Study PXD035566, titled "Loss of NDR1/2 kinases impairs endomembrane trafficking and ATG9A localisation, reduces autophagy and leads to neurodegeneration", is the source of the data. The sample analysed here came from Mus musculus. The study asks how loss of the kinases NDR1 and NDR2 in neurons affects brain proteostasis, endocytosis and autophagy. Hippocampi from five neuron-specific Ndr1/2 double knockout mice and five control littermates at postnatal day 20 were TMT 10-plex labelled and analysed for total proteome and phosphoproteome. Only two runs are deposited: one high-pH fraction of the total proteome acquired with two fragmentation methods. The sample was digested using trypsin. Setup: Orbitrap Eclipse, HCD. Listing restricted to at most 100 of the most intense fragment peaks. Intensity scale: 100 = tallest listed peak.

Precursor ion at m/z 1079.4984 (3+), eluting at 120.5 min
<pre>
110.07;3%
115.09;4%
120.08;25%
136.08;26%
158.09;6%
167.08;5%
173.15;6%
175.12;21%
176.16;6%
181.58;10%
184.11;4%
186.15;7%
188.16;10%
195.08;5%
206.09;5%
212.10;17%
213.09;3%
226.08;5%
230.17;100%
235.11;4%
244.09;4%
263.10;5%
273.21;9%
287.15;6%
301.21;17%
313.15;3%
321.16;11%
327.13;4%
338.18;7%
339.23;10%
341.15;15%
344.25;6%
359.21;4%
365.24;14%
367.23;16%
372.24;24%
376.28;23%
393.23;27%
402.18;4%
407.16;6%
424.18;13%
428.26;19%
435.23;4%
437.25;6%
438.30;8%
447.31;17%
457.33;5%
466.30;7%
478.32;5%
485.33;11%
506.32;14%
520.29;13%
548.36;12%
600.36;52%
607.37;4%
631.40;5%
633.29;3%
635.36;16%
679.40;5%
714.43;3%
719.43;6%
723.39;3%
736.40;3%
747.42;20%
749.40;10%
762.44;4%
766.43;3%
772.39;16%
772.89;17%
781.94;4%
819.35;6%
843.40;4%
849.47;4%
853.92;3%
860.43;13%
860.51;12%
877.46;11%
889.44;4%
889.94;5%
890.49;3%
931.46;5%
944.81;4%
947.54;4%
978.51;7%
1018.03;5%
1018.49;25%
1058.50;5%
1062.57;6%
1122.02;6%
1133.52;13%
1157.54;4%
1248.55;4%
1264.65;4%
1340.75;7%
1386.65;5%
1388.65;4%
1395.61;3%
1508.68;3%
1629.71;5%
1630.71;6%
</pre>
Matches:
* (tmt)-YLENQTFRFDYAFDDSAPNEM(ox)VYR (prob. 0.99)
Formula: C143[13C]4H207N34[15N]O46S | Theoretical neutral mass: 3235.4760 Da | Mass error: -0.8 ppm | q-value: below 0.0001 | Taxon: Mus musculus | Stretches of unproven order: F7-D10, F13-M21
Fragment matches: {"y1": 175.12, "y2": 338.18, "y3": 437.25, "b1": 393.23, "b2": 506.32, "b3": 635.36, "b4": 749.40, "b5": 877.46, "b6": 978.51, "b10(2+)": 772.39, "b11(2+)": 853.92, "b12(2+)": 889.44, "y1-NH3": 158.09, "y2-NH3": 321.16, "y4-CH4SO": 520.29, "y7-CH4SO": 860.43, "y8-CH4SO": 931.46, "y9-CH4SO": 1018.49, "y10-CH4SO": 1133.52, "y11-CH4SO": 1248.55, "y12-CH4SO": 1395.61, "y14-CH4SO": 1629.71, "b8-NH3": 1264.65, "a1": 365.24, "a2": 478.32, "a3": 607.37, "a5": 849.47, "int PNE": 341.15, "Imm-F": 120.08, "Imm-Y": 136.08, "intact tag": 230.17, "b10(2+) 13C": 772.89, "b12(2+) 13C": 889.94, "y14-CH4SO 13C": 1630.71}